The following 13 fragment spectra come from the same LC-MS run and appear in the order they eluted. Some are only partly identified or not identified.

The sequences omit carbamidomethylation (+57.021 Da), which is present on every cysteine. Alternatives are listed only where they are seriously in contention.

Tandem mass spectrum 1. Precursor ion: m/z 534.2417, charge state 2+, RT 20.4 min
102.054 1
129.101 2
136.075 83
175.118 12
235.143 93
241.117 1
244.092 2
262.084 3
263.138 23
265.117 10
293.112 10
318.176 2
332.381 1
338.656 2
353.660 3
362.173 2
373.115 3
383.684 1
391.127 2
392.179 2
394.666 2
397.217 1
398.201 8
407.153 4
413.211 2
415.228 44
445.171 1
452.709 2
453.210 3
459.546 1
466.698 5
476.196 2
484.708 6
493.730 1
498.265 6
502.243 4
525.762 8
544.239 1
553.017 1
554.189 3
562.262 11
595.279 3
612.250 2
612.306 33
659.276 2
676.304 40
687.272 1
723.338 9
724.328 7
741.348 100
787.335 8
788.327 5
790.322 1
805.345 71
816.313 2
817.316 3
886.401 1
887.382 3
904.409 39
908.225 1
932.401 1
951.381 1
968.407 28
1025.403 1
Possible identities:
  VYENM(ox)PE(me)R (prob. 0.90)
Error: -6.1 ppm | Source protein: Aconitate hydratase A (Fjoh_1952, A5FII8)
Fragment annotation:
175.118 y1
318.176 y2
415.228 y3
562.262 y4
676.304 y5
338.656 y5 2+
805.345 y6
968.407 y7
484.708 y7 2+
263.138 b2
392.179 b3
397.217 y3-H2O
398.201 y3-NH3
498.265 y4-CH4SO
612.306 y5-CH4SO
659.276 y5-NH3
741.348 y6-CH4SO
787.335 y6-H2O
788.327 y6-NH3
394.666 y6-NH3 2+
904.409 y7-CH4SO
951.381 y7-NH3
452.709 y7-CH4SO 2+
476.196 y7-NH3 2+
235.143 a2
502.243 parent-CH4SO 2+
241.117 int PE(me)
244.092 int EN
262.084 int NM(ox)
265.117 int YE-CO
293.112 int YE
373.115 int ENM(ox)-H2O
391.127 int ENM(ox)
407.153 int YEN
554.189 int YENM(ox)
102.054 imm. E
136.075 imm. Y
453.210 y7-CH4SO 2+ M+1

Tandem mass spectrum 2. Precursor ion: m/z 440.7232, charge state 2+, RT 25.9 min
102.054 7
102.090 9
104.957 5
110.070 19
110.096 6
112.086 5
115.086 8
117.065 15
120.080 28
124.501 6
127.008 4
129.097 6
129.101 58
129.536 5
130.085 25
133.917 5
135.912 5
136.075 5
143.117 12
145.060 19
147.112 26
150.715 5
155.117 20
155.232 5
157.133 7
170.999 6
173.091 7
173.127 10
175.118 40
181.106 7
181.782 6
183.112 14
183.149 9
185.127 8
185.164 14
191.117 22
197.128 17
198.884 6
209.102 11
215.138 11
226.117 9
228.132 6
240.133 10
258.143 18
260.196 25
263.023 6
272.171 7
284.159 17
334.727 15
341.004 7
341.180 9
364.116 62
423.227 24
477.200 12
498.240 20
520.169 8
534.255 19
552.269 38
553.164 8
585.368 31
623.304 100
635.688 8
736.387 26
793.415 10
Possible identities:
  SGLAEM(diox)LK (prob. 0.90)
Error: -6.0 ppm | Source protein: 3-dehydroquinate synthase (Fjoh_2812, A5FG37)
Fragment annotation:
147.112 y1
260.196 y2
423.227 y3
552.269 y4
623.304 y5
736.387 y6
793.415 y7
145.060 b2
258.143 b3
129.101 y1-H2O
130.085 y1-NH3
534.255 y4-H2O
240.133 b3-H2O
117.065 a2
364.116 int AEM(diox)
477.200 int LAEM(diox)
102.054 imm. E

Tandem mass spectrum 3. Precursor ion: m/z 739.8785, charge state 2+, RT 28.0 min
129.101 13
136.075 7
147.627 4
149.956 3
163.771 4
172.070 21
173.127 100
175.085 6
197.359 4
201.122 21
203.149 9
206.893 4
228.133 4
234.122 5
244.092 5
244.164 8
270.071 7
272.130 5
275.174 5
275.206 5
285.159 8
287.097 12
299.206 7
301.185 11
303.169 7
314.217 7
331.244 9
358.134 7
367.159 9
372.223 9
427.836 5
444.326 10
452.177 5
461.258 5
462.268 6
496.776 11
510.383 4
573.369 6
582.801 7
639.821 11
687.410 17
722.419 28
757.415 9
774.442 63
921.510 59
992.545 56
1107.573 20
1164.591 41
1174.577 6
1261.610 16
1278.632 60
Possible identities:
  SINGDAFSNEIKR(me2) (prob. 0.80)
  SINGDAFSNEIK(me2)R (prob. 0.10)
Same sequence; the site is what is uncertain.
Source protein: Enoyl-[acyl-carrier-protein] reductase [NADH] (fabV, A5FE91)
Fragment annotation (first sequence):
203.149 y1
331.244 y2
444.326 y3
573.369 y4
687.410 y5
774.442 y6
921.510 y7
461.258 y7 2+
992.545 y8
496.776 y8 2+
1107.573 y9
1164.591 y10
582.801 y10 2+
1278.632 y11
639.821 y11 2+
201.122 b2
314.217 y2-NH3
757.415 y6-NH3
1261.610 y11-NH3
173.127 a2
172.070 int NG
228.133 int IN
244.092 int NE
287.097 int NGD
358.134 int NGDA

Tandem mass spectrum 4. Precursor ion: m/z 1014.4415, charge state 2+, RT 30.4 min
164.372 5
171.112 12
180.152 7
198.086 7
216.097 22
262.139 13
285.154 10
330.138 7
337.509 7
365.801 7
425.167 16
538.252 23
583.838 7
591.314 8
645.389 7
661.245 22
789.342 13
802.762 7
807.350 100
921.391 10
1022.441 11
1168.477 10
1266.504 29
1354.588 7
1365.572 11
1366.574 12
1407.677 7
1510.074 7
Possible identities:
  AVNTNYVDETNPGDLM(diox)DK (prob. 0.90)
Error: -5.2 ppm | Source protein: Carboxyl-terminal processing peptidase-3 (Fjoh_0972, A5FLB4)
Fragment annotation:
262.139 y2
425.167 y3
538.252 y4
807.350 y7
921.391 y8
1022.441 y9
1266.504 y11
1365.572 y12
171.112 b2
285.154 b3
789.342 y7-H2O
198.086 int NT-H2O
216.097 int NT
330.138 int NTN
661.245 int PGDLM(diox)D
1366.574 y12 M+1

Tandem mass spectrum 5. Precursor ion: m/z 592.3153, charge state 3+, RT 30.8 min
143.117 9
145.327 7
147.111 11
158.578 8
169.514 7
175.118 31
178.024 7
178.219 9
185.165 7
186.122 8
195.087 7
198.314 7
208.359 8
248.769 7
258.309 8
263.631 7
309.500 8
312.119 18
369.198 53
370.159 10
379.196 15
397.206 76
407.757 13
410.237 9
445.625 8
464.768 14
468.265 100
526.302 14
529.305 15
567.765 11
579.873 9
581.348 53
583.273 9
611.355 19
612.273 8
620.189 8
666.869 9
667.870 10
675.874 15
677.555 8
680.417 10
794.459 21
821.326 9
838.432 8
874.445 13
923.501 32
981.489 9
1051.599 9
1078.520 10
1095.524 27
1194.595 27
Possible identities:
  VD(-h2o)DLEGLKENVIVGHR (prob. 0.45)
  VDD(-h2o)LEGLKENVIVGHR (prob. 0.45)
Same sequence; the site is what is uncertain.
Source protein: DNA-directed RNA polymerase subunit beta' (rpoC, A5FIJ4)
Fragment annotation (first sequence):
175.118 y1
369.198 y3
468.265 y4
581.348 y5
680.417 y6
794.459 y7
923.501 y8
1051.599 y9
526.302 y9 2+
611.355 y11 2+
675.874 y12 2+
838.432 y15 2+
312.119 b3
981.489 b9
1095.524 b10
1194.595 b11
666.869 y12-H2O 2+
195.087 int GH

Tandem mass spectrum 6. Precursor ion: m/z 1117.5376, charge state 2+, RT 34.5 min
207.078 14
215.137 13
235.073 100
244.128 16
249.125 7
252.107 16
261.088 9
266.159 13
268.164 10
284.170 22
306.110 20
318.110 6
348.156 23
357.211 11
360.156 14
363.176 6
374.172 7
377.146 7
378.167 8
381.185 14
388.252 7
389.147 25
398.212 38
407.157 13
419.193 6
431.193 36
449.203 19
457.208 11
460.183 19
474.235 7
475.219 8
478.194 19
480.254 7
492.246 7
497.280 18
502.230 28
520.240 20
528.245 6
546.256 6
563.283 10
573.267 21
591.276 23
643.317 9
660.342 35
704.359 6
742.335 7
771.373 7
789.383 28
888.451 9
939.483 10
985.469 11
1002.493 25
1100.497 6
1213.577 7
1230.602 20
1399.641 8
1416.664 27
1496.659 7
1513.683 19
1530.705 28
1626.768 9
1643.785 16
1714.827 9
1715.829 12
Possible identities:
  AM(diox)ITAALNGELDNVEYVNHK (prob. 0.90)
Error: -3.5 ppm | Source protein: Phosphoenolpyruvate carboxykinase (ATP) (pckA, A5FK68)
Fragment annotation:
284.170 y2
398.212 y3
497.280 y4
660.342 y5
789.383 y6
888.451 y7
1002.493 y8
1230.602 y10
1416.664 y12
1530.705 y13
1643.785 y14
1714.827 y15
235.073 b2
348.156 b3
449.203 b4
520.240 b5
591.276 b6
704.359 b7
266.159 y2-H2O
381.185 y3-NH3
480.254 y4-NH3
643.317 y5-NH3
771.373 y6-H2O
985.469 y8-NH3
1100.497 y9-NH3
1213.577 y10-NH3
1399.641 y12-NH3
1513.683 y13-NH3
1626.768 y14-NH3
431.193 b4-H2O
502.230 b5-H2O
573.267 b6-H2O
207.078 a2
492.246 a5
563.283 a6
215.137 int IT
244.128 int TAA
252.107 int NH
357.211 int ITAA
360.156 int M(diox)IT-H2O
378.167 int M(diox)IT
1715.829 y15 M+1

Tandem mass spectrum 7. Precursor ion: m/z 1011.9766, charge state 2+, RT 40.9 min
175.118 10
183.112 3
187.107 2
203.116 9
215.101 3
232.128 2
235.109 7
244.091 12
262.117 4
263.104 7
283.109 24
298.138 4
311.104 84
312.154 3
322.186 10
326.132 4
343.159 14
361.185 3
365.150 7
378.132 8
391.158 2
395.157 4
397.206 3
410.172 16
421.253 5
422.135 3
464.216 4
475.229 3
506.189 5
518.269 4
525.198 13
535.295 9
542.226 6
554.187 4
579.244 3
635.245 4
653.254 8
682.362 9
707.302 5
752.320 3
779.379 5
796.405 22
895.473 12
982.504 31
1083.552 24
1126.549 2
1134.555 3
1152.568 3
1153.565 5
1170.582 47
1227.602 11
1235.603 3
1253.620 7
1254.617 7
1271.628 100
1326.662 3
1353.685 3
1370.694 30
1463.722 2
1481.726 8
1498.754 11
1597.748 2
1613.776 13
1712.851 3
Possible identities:
  FM(diox)VDQVTSTSVNFNVFR (prob. 0.90)
Error: -6.4 ppm | Source protein: RagB/SusD domain protein (Fjoh_0404, A5FMX2)
Fragment annotation:
175.118 y1
322.186 y2
421.253 y3
535.295 y4
682.362 y5
796.405 y6
895.473 y7
982.504 y8
1083.552 y9
1170.582 y10
1271.628 y11
1370.694 y12
1498.754 y13
1613.776 y14
1712.851 y15
311.104 b2
410.172 b3
525.198 b4
653.254 b5
752.320 b6
518.269 y4-NH3
779.379 y6-NH3
1152.568 y10-H2O
1153.565 y10-NH3
1253.620 y11-H2O
1481.726 y13-NH3
635.245 b5-H2O
283.109 a2
187.107 int SV
215.101 int VD
235.109 int M(diox)V-CO
244.091 int DQ
262.117 int NF
263.104 int M(diox)V
343.159 int VDQ
361.185 int VNF
378.132 int M(diox)VD
475.229 int VNFN
506.189 int M(diox)VDQ
1254.617 y11-H2O M+1

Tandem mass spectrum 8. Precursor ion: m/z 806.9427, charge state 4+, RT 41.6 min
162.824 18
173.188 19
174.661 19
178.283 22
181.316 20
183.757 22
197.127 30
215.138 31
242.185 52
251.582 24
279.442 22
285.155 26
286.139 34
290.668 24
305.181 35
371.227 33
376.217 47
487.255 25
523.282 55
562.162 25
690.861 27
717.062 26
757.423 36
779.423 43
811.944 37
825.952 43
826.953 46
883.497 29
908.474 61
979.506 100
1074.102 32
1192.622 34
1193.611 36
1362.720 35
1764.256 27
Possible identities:
  IKELSELAPLHNPAHLVGINVAEE(me)IFASAK (prob. 0.35)
Fragment annotation:
305.181 y3
376.217 y4
523.282 y5
779.423 y7
908.474 y8
979.506 y9
1192.622 y11
1362.720 y13
242.185 b2
371.227 b3
757.423 b14 2+
825.952 b15 2+
1074.102 b20 2+
285.155 int GIN

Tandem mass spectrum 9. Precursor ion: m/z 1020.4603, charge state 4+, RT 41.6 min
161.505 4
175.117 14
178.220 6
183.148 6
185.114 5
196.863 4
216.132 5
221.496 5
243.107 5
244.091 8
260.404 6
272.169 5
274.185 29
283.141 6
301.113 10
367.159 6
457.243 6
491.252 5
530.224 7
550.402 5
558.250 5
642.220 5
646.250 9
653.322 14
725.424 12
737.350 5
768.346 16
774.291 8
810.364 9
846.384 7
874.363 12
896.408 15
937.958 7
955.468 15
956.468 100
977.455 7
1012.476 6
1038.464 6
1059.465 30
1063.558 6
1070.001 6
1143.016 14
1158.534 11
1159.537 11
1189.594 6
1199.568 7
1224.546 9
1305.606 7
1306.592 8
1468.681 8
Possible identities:
  ENSEN(deam)GKYTVSVRPFFQGNEYYYFVYQDYTDVR (prob. 0.70)
  ENSENGKYTVSVRPFFQGN(deam)EYYYFVYQDYTDVR (prob. 0.10)
Source protein: Dipeptidyl-peptidase (Fjoh_0416, A5FMW8)
Fragment annotation (first sequence):
175.117 y1
274.185 y2
653.322 y5
768.346 y6
896.408 y7
1059.465 y8
1158.534 y9
1305.606 y10
244.091 b2
1143.016 b20 2+
1224.546 b21 2+
1012.476 b18-H2O 2+
301.113 int GNE
1159.537 y9 M+1

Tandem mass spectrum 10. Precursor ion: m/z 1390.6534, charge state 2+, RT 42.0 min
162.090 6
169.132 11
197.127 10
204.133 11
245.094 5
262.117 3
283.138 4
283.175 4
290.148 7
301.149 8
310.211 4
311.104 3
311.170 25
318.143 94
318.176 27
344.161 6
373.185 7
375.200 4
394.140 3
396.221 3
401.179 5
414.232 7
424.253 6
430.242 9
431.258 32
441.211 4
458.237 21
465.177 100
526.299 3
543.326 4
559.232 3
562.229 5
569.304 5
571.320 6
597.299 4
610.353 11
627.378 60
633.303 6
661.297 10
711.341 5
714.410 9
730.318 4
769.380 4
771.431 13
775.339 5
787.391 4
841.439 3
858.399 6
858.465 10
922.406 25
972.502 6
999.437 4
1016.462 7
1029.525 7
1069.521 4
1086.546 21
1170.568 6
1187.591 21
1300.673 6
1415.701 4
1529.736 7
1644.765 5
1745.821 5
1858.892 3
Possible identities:
  (+26)-AGYM(ox)PVNFLTDNDITGGNSGSPVLNGK (prob. 0.90)
Error: -7.2 ppm | Source protein: Dipeptidyl-peptidase (Fjoh_0416, A5FMW8)
Fragment annotation:
204.133 y2
318.176 y3
431.258 y4
627.378 y6
714.410 y7
771.431 y8
858.465 y9
972.502 y10
1029.525 y11
1086.546 y12
1187.591 y13
1300.673 y14
1415.701 y15
1529.736 y16
1644.765 y17
1745.821 y18
1858.892 y19
318.143 b3
465.177 b4
562.229 b5
661.297 b6
775.339 b7
922.406 b8
301.149 y3-NH3
414.232 y4-NH3
610.353 y6-NH3
841.439 y9-NH3
1069.521 y12-NH3
1170.568 y13-NH3
401.179 b4-CH4SO
597.299 b6-CH4SO
711.341 b7-CH4SO
290.148 a3
633.303 a6
169.132 int PV-CO
197.127 int PV
245.094 int M(ox)P
262.117 int NF
310.211 int PVL
311.104 int YM(ox)
311.170 int PVN
344.161 int M(ox)PV
375.200 int NFL
424.253 int PVLN
458.237 int PVNF
571.320 int PVNFL

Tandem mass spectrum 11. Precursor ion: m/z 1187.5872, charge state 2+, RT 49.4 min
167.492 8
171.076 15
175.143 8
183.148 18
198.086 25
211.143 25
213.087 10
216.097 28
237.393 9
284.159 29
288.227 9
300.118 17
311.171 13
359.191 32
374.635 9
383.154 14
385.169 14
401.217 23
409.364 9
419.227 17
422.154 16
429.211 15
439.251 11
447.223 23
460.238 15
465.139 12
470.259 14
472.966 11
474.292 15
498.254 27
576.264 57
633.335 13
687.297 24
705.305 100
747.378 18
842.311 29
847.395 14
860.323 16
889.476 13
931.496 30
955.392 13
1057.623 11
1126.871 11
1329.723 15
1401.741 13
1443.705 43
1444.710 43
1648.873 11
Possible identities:
  (+26)-VGTYEELIPTADLVCNLTPDK (prob. 0.40)
Fragment annotation:
359.191 y3
460.238 y4
847.395 y7
1443.705 y13
284.159 b3
447.223 b4
576.264 b5
705.305 b6
429.211 b4-H2O
687.297 b6-H2O
419.227 a4
385.169 int PTAD
422.154 int YEE
498.254 int PTADL
1444.710 y13 M+1

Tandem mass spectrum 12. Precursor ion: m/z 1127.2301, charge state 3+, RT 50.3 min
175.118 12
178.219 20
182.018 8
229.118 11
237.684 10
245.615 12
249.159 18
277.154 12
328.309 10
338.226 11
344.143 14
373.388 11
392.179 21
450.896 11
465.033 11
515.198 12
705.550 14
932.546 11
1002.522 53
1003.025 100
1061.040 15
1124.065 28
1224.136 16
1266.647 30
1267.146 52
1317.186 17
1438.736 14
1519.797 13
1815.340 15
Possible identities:
  LYDLDEVSVVQN(deam)NTNRDEALSALEVLGFVR (prob. 0.50)
Fragment annotation:
175.118 y1
932.546 y8
1002.522 y18 2+
1124.065 y20 2+
1266.647 y23 2+
277.154 b2
392.179 b3
249.159 a2
344.143 int DLD
1003.025 y18 2+ M+1
1267.146 y23 2+ M+1

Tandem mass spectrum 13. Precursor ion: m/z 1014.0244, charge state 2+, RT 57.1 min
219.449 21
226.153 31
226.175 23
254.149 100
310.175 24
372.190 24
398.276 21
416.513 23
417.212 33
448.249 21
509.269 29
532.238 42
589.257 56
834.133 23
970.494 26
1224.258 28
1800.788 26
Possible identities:
  (+26)-INYDGIEIITNFVAQYK (prob. 0.40)
Fragment annotation:
310.175 y2
509.269 y4
970.494 y8
254.149 b2
417.212 b3
532.238 b4
589.257 b5
226.153 a2

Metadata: Taxonomy: Flavobacterium johnsoniae UW101. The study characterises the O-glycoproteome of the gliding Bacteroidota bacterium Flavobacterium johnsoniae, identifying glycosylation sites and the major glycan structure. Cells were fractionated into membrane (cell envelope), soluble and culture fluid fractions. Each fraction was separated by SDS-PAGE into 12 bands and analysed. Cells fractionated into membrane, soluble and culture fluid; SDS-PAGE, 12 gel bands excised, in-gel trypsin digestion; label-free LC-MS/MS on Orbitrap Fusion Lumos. Sample details: strain: UW101; material: soluble fraction; extract: SDS-PAGE gel bands, trypsin digest. Cleavage enzyme: trypsin. Acquired on Orbitrap Fusion Lumos.